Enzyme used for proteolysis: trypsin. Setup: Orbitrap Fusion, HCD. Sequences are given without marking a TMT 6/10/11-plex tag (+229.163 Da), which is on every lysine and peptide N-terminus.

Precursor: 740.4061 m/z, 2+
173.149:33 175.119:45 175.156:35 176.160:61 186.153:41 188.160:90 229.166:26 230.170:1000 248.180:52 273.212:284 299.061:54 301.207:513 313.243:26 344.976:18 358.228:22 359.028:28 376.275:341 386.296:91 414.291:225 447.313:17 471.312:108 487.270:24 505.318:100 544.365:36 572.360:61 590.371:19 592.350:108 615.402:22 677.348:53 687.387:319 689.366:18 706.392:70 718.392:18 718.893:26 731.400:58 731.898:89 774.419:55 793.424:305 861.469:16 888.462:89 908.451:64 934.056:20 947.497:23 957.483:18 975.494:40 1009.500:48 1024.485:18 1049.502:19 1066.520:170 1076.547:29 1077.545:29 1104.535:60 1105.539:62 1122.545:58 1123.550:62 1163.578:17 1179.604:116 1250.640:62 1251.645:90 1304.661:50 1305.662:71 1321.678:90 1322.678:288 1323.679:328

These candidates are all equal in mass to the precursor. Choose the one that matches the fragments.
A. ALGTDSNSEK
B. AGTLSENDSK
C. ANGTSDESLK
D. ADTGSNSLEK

Option A.

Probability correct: 99%
Assignments: 376.28 (y1) | 505.32 (y2) | 592.35 (y3) | 706.39 (y4) | 793.42 (y5) | 908.45 (y6) | 1009.50 (y7) | 1066.52 (y8) | 1179.60 (y9) | 301.21 (b1) | 414.29 (b2) | 471.31 (b3) | 572.36 (b4) | 687.39 (b5) | 774.42 (b6) | 888.46 (b7) | 975.49 (b8) | 1104.54 (b9) | 689.37 (y4-NH3) | 1049.50 (y8-NH3) | 957.48 (b8-H2O) | 273.21 (a1) | 386.30 (a2) | 544.37 (a4) | 947.50 (a8) | 1076.55 (a9) | 731.40 (prec-H2O^2) | 731.90 (prec-NH3^2) | 230.17 (tag ion) | 1077.55 (a9 iso1) | 1105.54 (b9 iso1)